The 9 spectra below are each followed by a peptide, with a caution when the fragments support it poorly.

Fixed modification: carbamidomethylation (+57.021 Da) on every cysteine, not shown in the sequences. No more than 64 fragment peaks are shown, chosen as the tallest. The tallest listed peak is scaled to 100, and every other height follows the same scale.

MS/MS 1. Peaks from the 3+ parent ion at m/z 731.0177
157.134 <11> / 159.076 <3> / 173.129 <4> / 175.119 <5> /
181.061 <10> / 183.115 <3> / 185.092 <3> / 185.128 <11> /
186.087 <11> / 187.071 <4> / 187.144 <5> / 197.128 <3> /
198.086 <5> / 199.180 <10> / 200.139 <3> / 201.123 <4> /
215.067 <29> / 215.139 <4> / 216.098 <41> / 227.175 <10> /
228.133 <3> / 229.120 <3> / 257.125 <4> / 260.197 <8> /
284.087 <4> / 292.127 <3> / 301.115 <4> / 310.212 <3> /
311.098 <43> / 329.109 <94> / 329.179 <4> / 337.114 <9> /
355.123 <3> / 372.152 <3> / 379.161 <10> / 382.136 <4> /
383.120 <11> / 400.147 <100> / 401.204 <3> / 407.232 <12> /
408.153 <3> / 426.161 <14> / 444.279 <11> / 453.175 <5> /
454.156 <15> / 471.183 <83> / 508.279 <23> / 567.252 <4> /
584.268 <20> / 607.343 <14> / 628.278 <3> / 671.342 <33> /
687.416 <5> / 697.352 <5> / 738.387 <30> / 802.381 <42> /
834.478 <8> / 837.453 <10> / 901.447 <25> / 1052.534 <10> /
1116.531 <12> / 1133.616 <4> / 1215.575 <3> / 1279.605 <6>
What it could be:
1. (+27.99)-DANAALLSQYSQVMYTM(+15.99)LK (confidence 85%)
Protein match: Uncharacterized protein (SMACR_05559, A0A8S8ZTV1) | Measured neutral mass: 2190.031 Da | Residues whose order the peaks leave open: D1-A2, S8-Q9, Y10-Q12, L18-K19
Assignments:
157.134 → int AL-CO
173.129 → int LS-CO
183.115 → int LS-H2O
185.128 → int AL
186.087 → int AN
187.071 → a2+
198.086 → int SQ-H2O
199.180 → int LL-CO
200.139 → int QV-CO
201.123 → int LS
215.067 → b2+
216.098 → int SQ
227.175 → int LL
228.133 → int QV
257.125 → int ANA
260.197 → y2+
292.127 → int QY
301.115 → a3+
311.098 → b3-H2O+
329.109 → b3+
329.179 → int LSQ
372.152 → a4+
379.161 → int SQY
382.136 → b4-H2O+
383.120 → b4-NH3+
400.147 → b4+
407.232 → y3+
444.279 → y4-CH4SO+
453.175 → b5-H2O+
454.156 → b5-NH3+
471.183 → b5+
508.279 → y4+
584.268 → b6+
607.343 → y5-CH4SO+
671.342 → y5+
697.352 → b7+
738.387 → y6-CH4SO+
802.381 → y6+
837.453 → y7-CH4SO+
901.447 → y7+
1279.605 → y10+

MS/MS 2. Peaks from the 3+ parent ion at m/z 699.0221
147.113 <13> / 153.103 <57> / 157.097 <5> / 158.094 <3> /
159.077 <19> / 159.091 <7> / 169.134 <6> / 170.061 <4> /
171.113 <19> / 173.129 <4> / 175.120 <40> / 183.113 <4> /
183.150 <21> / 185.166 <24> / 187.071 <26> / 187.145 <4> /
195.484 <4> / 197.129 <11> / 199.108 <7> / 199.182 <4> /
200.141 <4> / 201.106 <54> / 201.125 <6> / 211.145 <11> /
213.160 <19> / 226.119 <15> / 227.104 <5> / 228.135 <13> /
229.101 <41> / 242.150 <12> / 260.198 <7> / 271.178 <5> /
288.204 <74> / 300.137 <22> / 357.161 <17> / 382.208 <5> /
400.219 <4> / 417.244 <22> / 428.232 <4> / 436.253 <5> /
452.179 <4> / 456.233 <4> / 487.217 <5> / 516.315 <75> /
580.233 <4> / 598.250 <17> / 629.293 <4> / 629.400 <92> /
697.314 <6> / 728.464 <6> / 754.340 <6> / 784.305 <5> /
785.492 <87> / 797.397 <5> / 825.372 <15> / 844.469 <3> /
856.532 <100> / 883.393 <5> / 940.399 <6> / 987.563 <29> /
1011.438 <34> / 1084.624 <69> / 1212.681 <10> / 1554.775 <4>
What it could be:
1. ADPTD(-18.01)SSQVGAPMAGVLVELR (confidence 65%)
2. ADPT(-18.01)DSSQVGAPMAGVLVELR (confidence 10%)
3. ADPTDS(-18.01)SQVGAPMAGVLVELR (confidence 5%)
4. ADPTDSS(-18.01)QVGAPMAGVLVELR (confidence 5%)
Protein match: Pyruvate carboxylase (SMACR_05967, A0A8S8ZUM7) | Measured neutral mass: 2094.044 Da
Assignments (first sequence):
157.097 → int VG
158.094 → y1-NH3+
159.077 → a2+
171.113 → int PT-CO
175.120 → y1+
185.166 → int VL-CO
187.071 → b2+
199.108 → int PT
200.141 → int QV-CO
201.106 → int PM-CO
213.160 → int VL
226.119 → int GAP
228.135 → int QV
229.101 → int PM
271.178 → y2-NH3+
288.204 → y2+
300.137 → int APM
357.161 → int GAPM
400.219 → y3-NH3+
417.244 → y3+
516.315 → y4+
598.250 → int PTD(-18.01)SSQ
629.400 → y5+
728.464 → y6+
784.305 → b8+
785.492 → y7+
856.532 → y8+
883.393 → b9+
940.399 → b10+
987.563 → y9+
1011.438 → b11+
1084.624 → y10+
1212.681 → y12+

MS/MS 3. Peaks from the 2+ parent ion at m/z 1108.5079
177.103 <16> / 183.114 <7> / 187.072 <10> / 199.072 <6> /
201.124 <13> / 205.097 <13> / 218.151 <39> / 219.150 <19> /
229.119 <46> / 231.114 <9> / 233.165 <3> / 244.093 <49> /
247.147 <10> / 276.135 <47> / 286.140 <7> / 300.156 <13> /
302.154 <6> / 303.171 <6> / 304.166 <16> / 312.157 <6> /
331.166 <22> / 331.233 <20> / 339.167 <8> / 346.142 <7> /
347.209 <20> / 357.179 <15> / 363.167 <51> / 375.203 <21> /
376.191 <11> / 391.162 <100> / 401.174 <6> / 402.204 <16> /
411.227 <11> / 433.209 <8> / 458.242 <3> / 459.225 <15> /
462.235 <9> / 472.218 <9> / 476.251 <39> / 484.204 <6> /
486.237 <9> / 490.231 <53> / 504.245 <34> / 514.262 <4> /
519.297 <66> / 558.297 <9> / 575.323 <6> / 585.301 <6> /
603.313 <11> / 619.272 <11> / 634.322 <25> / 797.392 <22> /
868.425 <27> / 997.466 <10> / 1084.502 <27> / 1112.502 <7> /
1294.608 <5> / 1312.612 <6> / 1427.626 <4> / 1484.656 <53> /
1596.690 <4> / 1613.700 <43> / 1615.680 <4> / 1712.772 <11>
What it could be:
1. IDAGFVEGDT(+27.99)VSEAYDGMIAK (confidence 75%)
2. IDAGFVEGDTVS(+27.99)EAYDGMIAK (confidence 15%)
Protein match: Uncharacterized protein (SMACR_01282, A0A8S8ZXI4) | Measured neutral mass: 2215.001 Da
Assignments (first sequence):
177.103 → int GF-CO
187.072 → int DA
201.124 → a2+
205.097 → int GF
218.151 → y2+
219.150 → int FV-CO
229.119 → b2+
244.093 → int DAG
247.147 → int FV
276.135 → int AGF
286.140 → int VEG
300.156 → b3+
302.154 → int GMI
304.166 → int GFV
331.233 → y3+
339.167 → b4-H2O+
357.179 → b4+
375.203 → int AGFV
391.162 → int DAGF
433.209 → int GFVE
476.251 → a5+
486.237 → b5-H2O+
504.245 → b5+
519.297 → y5+
575.323 → a6+
585.301 → b6-H2O+
603.313 → b6+
634.322 → y6+
797.392 → y7+
868.425 → y8+
997.466 → y9+
1084.502 → y10+
1294.608 → y12-H2O+
1312.612 → y12+
1427.626 → y13+
1484.656 → y14+
1596.690 → y15-NH3+
1613.700 → y15+
1712.772 → y16+

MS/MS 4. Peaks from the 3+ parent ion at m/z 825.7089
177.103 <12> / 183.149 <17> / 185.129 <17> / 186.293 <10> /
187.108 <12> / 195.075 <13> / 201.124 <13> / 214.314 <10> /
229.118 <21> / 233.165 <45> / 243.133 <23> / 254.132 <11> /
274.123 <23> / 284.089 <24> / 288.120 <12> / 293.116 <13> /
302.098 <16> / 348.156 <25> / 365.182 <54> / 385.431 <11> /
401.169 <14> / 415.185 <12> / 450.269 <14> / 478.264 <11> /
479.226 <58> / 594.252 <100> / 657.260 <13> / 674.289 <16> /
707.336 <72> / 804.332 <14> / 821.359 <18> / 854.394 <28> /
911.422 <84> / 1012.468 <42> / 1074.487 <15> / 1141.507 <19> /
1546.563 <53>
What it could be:
1. LCNSQAFIEGDVETGFIDNW(+31.99)K (confidence 90%)
Protein match: Uncharacterized protein (SMACR_01282, A0A8S8ZXI4) | Measured neutral mass: 2474.105 Da | Residues whose order the peaks leave open: L1-C2, N3-A6, I8-V12, W20-K21
Assignments:
201.124 → int VE-CO
229.118 → int VE
243.133 → int IE
274.123 → b2+
284.089 → int EGD-H2O
288.120 → int ETG
302.098 → int EGD
348.156 → y2-NH3+
365.182 → y2+
401.169 → int EGDV
415.185 → int IEGD
479.226 → y3+
594.252 → y4+
657.260 → b6-NH3+
674.289 → b6+
707.336 → y5+
804.332 → b7-NH3+
821.359 → b7+
854.394 → y6+
911.422 → y7+
1012.468 → y8+
1141.507 → y9+

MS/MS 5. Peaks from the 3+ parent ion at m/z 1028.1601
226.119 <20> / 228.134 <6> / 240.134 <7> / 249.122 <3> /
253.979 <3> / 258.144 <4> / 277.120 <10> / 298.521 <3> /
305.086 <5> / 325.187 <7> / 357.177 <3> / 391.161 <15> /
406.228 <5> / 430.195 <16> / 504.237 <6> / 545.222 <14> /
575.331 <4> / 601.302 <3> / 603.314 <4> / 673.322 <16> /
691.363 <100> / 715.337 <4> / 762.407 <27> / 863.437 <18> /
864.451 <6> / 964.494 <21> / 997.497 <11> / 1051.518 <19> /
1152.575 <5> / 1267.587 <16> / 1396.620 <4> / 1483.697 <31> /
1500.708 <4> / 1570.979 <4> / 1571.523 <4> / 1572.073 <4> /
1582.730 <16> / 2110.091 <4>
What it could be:
1. KEGDDKPQVFENIVSES(+27.99)TSTTAPTSSATK (confidence 70%)
2. KEGDDKPQVFENIVS(+27.99)ESTSTTAPTSSATK (confidence 15%)
Protein match: Uncharacterized protein (SMACR_01282, A0A8S8ZXI4) | Measured neutral mass: 3081.458 Da
Assignments (first sequence):
226.119 → int PQ
228.134 → int QV
240.134 → b2-H2O+
249.122 → int FE-CO
258.144 → b2+
277.120 → int FE
325.187 → int PQV
357.177 → int ENI
391.161 → int FEN
406.228 → y4+
430.195 → b4+
545.222 → b5+
601.302 → int PQVFE
673.322 → b6+
691.363 → y7+
715.337 → int PQVFEN
762.407 → y8+
863.437 → y9+
964.494 → y10+
997.497 → b9+
1051.518 → y11+
1152.575 → y12+
1267.587 → y13+
1396.620 → y14+
1483.697 → y15+
1500.708 → b13+
1582.730 → y16+

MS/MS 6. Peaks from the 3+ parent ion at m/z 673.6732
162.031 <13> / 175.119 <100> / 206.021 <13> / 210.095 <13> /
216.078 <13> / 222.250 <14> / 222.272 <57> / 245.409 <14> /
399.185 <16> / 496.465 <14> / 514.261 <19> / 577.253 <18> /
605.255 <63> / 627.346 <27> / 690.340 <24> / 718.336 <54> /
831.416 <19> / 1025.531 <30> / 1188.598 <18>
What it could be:
1. LRDEIPTAEYLIS(+27.99)EADR (confidence 35%)
Measured neutral mass: 2017.998 Da
Assignments:
175.119 → y1+
399.185 → int PTAE
514.261 → b4+
605.255 → y5+
627.346 → b5+
718.336 → y6+
831.416 → y7+
1025.531 → b9+
1188.598 → b10+

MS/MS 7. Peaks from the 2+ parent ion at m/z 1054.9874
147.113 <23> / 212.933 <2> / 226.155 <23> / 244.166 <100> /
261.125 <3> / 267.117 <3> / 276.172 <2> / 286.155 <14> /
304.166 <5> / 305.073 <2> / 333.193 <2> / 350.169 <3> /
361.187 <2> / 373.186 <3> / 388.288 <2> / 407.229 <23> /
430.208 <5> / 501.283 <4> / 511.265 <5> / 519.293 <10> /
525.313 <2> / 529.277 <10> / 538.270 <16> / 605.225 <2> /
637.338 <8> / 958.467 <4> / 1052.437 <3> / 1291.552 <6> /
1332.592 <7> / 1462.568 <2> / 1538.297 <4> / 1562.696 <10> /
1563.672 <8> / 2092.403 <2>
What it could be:
1. (+27.99)-KFGSVTECDVASYVMYPK (confidence 80%)
Measured neutral mass: 2107.960 Da
Assignments:
147.113 → y1+
226.155 → y2-H2O+
244.166 → y2+
261.125 → int YP
276.172 → a2+
286.155 → b2-H2O+
304.166 → b2+
333.193 → a3+
350.169 → int SYV
361.187 → b3+
407.229 → y3+
430.208 → b4-H2O+
529.277 → y9++
538.270 → y4+
637.338 → y5+
958.467 → y8+
1052.437 → b9+
1291.552 → b12-H2O+
1332.592 → y11+
1562.696 → y13+

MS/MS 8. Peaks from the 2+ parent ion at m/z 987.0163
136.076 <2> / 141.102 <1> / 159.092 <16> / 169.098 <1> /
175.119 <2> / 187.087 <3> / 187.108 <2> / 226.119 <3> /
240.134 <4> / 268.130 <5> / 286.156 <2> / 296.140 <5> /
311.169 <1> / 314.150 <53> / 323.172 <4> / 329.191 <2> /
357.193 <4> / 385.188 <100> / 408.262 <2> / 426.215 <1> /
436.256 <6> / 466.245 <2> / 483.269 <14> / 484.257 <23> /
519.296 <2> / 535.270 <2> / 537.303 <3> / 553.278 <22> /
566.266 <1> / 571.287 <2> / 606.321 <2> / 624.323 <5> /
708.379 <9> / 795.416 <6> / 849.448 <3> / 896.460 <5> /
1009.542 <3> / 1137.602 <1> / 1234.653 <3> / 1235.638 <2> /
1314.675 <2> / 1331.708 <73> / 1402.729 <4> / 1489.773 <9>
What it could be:
1. (+27.99)-VWAVSAPPQLTSPQPGPGR (confidence 85%)
Protein match: PRO11 (pro11, A0A8S8ZGG8) | Measured neutral mass: 1972.018 Da | Residues whose order the peaks leave open: V1-W2, P13-Q14, P15-G16, P17-G18
Assignments:
141.102 → int AP-CO
159.092 → imm(W)
169.098 → int AP
175.119 → y1+
187.108 → int VS
226.119 → int PQ
286.156 → a2+
296.140 → b2-H2O+
314.150 → b2+
323.172 → int PPQ
329.191 → y3+
357.193 → a3+
385.188 → b3+
436.256 → int PPQL
466.245 → b4-H2O+
483.269 → y5+
484.257 → b4+
537.303 → int PPQLT
553.278 → b5-H2O+
571.287 → b5+
708.379 → y7+
795.416 → y8+
896.460 → y9+
1009.542 → y10+
1137.602 → y11+
1234.653 → y12+
1314.675 → y13-NH3+
1331.708 → y13+
1489.773 → y15+

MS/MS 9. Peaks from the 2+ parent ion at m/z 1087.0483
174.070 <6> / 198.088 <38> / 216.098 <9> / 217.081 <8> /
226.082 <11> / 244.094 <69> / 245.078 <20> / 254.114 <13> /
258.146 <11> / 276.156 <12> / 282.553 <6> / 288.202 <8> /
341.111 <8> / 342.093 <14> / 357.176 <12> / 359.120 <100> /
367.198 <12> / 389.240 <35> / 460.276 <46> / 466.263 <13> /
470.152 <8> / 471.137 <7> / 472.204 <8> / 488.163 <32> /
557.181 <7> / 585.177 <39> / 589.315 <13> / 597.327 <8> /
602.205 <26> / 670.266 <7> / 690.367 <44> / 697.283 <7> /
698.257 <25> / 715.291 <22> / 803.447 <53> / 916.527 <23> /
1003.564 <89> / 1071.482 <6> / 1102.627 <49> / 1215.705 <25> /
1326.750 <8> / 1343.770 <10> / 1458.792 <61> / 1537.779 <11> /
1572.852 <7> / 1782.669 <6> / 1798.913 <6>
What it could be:
1. NQ(+0.98)DENIDQLVSILTEALEK (confidence 50%)
2. N(+0.98)QDENIDQLVSILTEALEK (confidence 50%)
Protein match: Uncharacterized protein (SMACR_05559, A0A8S8ZTV1) | Measured neutral mass: 2172.082 Da
Assignments (first sequence):
216.098 → a2+
217.081 → int Q(+0.98)D-CO
226.082 → b2-H2O+
244.094 → b2+
245.078 → int Q(+0.98)D
258.146 → y2-H2O+
276.156 → y2+
341.111 → b3-H2O+
342.093 → b3-NH3+
357.176 → int ENI
359.120 → b3+
389.240 → y3+
460.276 → y4+
470.152 → b4-H2O+
471.137 → b4-NH3+
472.204 → int DENI
488.163 → b4+
585.177 → b5-NH3+
589.315 → y5+
602.205 → b5+
690.367 → y6+
697.283 → b6-H2O+
698.257 → b6-NH3+
715.291 → b6+
803.447 → y7+
916.527 → y8+
1003.564 → y9+
1102.627 → y10+
1215.705 → y11+
1326.750 → y12-NH3+
1343.770 → y12+
1458.792 → y13+

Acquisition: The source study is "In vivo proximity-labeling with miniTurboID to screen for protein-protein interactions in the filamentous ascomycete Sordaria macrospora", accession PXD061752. The biological material was derived from Sordaria macrospora. Proximity labeling (BioID) with a smaller miniTurboID biotin ligase was tested in the filamentous fungus Sordaria macrospora, using the STRIPAK interactor SCI1 as bait. Strains expressing SCI1-TurboID, SCI1-miniTurboID (complementing a sci1 deletion) or free TurboID (control) were grown in three biological replicates, and biotinylated proteins were enriched and identified by label-free LC-MS. The proteins were cleaved with trypsin. Instrument used: Q Exactive HF. Fragments with a clear isotope pattern were recalculated as singly charged ions.